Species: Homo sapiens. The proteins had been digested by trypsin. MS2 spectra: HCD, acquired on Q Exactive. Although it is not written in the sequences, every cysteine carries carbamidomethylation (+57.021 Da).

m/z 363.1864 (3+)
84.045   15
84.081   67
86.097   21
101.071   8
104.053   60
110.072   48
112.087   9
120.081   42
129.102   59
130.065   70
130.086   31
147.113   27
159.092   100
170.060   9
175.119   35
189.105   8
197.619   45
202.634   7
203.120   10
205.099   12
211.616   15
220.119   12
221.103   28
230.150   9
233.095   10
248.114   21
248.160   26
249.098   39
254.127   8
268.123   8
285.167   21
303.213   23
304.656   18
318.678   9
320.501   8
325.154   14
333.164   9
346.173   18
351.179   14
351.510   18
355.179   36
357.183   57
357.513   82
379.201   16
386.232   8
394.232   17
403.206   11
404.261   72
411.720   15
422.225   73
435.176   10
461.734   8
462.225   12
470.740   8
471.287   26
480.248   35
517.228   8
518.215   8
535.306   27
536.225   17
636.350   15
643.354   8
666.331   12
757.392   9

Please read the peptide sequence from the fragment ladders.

Precursor neutral mass is 1086.537 Da (m/z 363.1864, charge state 3+).

For the y series, read from the C-terminus and start from water plus a proton (19.018):
y1 147.113: +128.095 = K
y2 248.160: +101.047 = T
y3 379.201: +131.041 = M
y4 480.248: +101.047 = T
y5 666.331: +186.083 = W
Whole peptide (MH+) minus the last y ion: 421.21 = an unread stretch

b ladder, read from the N-terminal end, beginning with a proton (1.007):
b2 285.167: +284.160 = possibly Q + R
b3 422.225: +137.058 = H

Putting the steps together: [284.160 Da]HWTMTK. This is not a full sequence.

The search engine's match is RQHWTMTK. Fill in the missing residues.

The gap of 284.160 is RQ, calculated 284.160.
Calculated mass 1086.539 Da; observed 1086.537 Da.

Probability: 99%
Fragment assignments: 159.092 [imm. W]; 357.513 [p-NH3^3+]; 422.225 [b3]; 84.081 [imm. K-NH3]; 104.053 [imm. M]; 129.102 [y1-H2O]; 357.183 [p-H2O^3+]; 110.072 [imm. H]; 355.179 [b5^2+]; 480.248 [y4]; 130.086 [y1-NH3]; 147.113 [y1]; 248.160 [y2]; 285.167 [b2]; 346.173 [b5-H2O^2+]; 304.656 [b4^2+]; 394.232 [a3]; 379.201 [y3]; 211.616 [b3^2+]; 84.045 [imm. Q-NH3]; 325.154 [y5-NH3^2+]; 205.099 [int. TM-CO]; 666.331 [y5]; 233.095 [int. TM]; 230.150 [y2-H2O]; 112.087 [imm. R-NH3]; 101.071 [imm. Q]